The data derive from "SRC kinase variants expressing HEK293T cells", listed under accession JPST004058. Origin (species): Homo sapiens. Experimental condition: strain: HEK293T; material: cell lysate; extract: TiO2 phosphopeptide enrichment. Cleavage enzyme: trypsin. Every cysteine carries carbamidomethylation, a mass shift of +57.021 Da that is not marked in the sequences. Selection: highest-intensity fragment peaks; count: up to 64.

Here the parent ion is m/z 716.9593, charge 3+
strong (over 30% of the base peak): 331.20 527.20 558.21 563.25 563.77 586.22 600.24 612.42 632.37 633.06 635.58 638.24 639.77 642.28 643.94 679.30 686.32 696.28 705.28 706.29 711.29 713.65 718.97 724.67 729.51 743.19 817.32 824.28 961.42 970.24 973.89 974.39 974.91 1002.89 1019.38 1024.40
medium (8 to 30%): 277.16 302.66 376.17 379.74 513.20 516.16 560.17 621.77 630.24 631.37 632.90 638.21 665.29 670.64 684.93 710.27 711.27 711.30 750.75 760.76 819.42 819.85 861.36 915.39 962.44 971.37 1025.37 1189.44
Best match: TTKTPEDGDY[Phospho]SY[Phospho]EIIEK
Certainty: tentative, 50%
Also possible: TTKT[Phospho]PEDGDYSY[Phospho]EIIEK, speculative, 35%
Protein match: Microtubule-associated protein 1B (MAP1B, P46821) | Position in protein: 1929-1945 | Organism: Homo sapiens | Neutral mass: 2147.856 Da
Peak labels under the best match: y5 631.37; y7 961.42; y15 2+ 973.89; y16 2+ 1024.40; b3 331.20; b11 2+ 638.24; b13 2+ 824.28; b10-NH3 2+ 586.22; b12-H2O 2+ 750.75; prec-NH3 3+ 711.29